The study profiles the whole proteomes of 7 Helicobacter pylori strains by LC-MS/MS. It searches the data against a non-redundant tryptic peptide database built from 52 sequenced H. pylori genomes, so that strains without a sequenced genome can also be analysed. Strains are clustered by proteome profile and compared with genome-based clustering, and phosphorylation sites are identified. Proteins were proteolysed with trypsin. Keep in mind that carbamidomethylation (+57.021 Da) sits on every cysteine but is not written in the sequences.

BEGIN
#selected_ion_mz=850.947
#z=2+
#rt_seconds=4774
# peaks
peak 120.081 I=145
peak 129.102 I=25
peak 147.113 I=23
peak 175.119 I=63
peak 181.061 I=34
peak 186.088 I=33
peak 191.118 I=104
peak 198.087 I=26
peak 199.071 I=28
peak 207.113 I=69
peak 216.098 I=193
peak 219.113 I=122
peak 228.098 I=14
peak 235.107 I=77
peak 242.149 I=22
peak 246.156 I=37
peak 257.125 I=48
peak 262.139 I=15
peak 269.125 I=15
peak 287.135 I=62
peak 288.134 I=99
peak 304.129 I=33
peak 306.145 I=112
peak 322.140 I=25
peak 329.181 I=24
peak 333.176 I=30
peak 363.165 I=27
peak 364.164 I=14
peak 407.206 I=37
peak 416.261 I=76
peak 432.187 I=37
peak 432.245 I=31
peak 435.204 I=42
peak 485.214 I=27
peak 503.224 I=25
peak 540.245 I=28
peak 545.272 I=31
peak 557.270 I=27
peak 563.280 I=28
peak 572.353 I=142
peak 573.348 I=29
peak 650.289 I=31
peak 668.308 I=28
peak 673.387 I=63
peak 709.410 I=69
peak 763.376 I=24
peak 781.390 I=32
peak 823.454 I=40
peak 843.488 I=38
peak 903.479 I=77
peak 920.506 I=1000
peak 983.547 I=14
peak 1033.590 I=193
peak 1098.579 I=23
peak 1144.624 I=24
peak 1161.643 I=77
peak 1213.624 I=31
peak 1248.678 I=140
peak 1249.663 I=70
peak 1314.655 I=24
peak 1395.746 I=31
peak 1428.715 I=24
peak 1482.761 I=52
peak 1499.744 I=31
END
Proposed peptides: {"AFSFSQLPNHGVGLAR": "very high, 99%"}
Theoretical neutral mass: 1699.8794 Da
Explained intensity: 77%
Bond coverage: 12 of 15
Taxon: Helicobacter pylori
Precursor neutral mass: 1699.879 Da
Order not fixed by the main ion series: A1-F2, G11-V12, G13-L14
Ions assigned:
120.081	Imm-F
175.119	y(1)
191.118	a(2)
198.087	SQ-H2O internal
207.113	FS-CO internal
216.098	SQ internal
219.113	b(2)
235.107	FS internal
242.149	QL internal
246.156	y(2)
288.134	b(3)-H2O
304.129	SFS-H2O internal
306.145	b(3)
322.140	SFS internal
329.181	SQL internal
363.165	FSQ internal
416.261	y(4)
435.204	b(4)-H2O
540.245	b(5)
572.353	y(6)
650.289	b(6)-H2O
668.308	b(6)
709.410	y(7)
763.376	b(7)-H2O
781.390	b(7)
823.454	y(8)
903.479	y(9)-NH3
920.506	y(9)
1033.590	y(10)
1144.624	y(11)-NH3
1161.643	y(11)
1248.678	y(12)
1395.746	y(13)